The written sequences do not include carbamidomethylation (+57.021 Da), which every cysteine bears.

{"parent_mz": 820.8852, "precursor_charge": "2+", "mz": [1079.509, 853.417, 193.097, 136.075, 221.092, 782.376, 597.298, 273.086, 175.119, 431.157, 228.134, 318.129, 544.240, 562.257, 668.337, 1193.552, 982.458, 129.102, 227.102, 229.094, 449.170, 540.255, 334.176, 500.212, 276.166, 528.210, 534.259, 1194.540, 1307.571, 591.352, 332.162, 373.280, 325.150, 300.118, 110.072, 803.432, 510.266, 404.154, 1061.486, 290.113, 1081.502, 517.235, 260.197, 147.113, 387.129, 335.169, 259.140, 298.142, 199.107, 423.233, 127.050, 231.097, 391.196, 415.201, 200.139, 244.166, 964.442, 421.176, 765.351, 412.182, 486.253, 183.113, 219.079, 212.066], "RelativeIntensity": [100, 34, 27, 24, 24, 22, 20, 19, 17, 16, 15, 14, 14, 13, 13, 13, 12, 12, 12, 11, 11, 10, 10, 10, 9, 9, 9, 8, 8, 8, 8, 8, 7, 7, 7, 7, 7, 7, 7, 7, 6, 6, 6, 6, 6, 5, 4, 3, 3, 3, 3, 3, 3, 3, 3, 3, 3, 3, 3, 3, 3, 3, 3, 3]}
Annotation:
- y1 +R, 175.119
- y2 +T, 276.166
- y3 +F, 423.233
- y4 +S, 510.266
- y5 +S, 597.298
- y6 +A, 668.337
- y7 +N, 782.376
- y8 +A, 853.417
- y9 +E, 982.458
- y10 +P, 1079.509
- y10++, 540.255
- y11 +N, 1193.552
- b2 +GY, 221.092
- b3 +L, 334.176
- b5 +NN, 562.257
- y2-NH3, 259.140
- y7-NH3, 765.351
- y9-H2O, 964.442
- y10-H2O, 1061.486
- a2, 193.097
- int. PE-CO, 199.107
- int. LN-CO, 200.139
- int. PE, 227.102
- int. LN, 228.134
- int. NN, 229.094
- int. YLN, 391.196
- int. NPEA, 412.182
- Y immonium, 136.075
Candidates, best first: {"GYLNNPEANASSFTR": 0.99}
Modified residues: none
Calculated monoisotopic mass: 1639.7590 Da
Precursor error: -1.9 ppm
Intensity explained: 62%
Backbone bonds with an ion: 13 of 14
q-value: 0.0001
From protein: Peroxisomal-coenzyme A synthetase (NCU08935, Q7S7F6)
Position in protein: 372-386
Taxon: Neurospora crassa
Order taken from the database: G1-Y2

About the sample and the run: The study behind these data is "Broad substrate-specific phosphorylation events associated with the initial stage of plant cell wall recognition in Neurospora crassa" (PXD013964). Source species: Neurospora crassa. Experimental condition: strain: FGSC 2489; genotype: wild type; medium: Vogel's salts, pre-grown on 2% sucrose; treatment: glucomannodextrins; dose: 2 mM; time: 2 minute. The sample was digested using trypsin. For these measurements the instrument was Q Exactive.